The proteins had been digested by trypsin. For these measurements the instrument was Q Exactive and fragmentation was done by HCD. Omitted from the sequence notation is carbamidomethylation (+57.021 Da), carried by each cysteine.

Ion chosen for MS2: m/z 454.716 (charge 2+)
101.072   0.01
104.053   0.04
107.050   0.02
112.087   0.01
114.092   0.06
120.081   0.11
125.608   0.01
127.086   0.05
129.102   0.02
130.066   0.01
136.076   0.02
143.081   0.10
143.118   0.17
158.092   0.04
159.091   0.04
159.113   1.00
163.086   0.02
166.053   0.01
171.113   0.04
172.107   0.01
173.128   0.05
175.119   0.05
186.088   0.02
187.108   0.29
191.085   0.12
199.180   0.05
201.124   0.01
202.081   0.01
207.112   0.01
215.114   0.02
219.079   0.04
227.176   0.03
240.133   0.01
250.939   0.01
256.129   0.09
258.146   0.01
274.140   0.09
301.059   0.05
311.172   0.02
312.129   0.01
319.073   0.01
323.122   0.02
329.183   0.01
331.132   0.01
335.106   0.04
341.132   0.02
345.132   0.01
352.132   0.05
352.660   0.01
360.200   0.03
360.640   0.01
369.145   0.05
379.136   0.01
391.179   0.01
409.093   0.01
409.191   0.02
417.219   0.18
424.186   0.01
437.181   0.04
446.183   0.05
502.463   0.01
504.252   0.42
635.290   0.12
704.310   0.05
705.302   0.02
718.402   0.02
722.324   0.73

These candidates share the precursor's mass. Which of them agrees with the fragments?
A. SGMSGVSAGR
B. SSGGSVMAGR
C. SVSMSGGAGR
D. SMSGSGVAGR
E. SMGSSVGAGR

C (SVSMSGGAGR). Matched ions (b and y): 1 for A, 1 for B, 8 for C, 2 for D and 3 for E.

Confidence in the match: 0.99
Explained peaks: [(104.053, "imm(M)"), (112.087, "imm(R-NH3)"), (158.092, "y1-NH3"), (159.113, "a2"), (175.119, "y1"), (186.088, "internal GGA"), (187.108, "b2"), (191.085, "internal SM-CO"), (202.081, "internal SGG"), (215.114, "y2-NH3"), (219.079, "internal SM"), (256.129, "b3-H2O"), (274.140, "b3"), (352.660, "y8-H2O++"), (360.200, "y4"), (417.219, "y5"), (504.252, "y6"), (635.290, "y7"), (704.310, "y8-H2O"), (705.302, "y8-NH3"), (722.324, "y8")]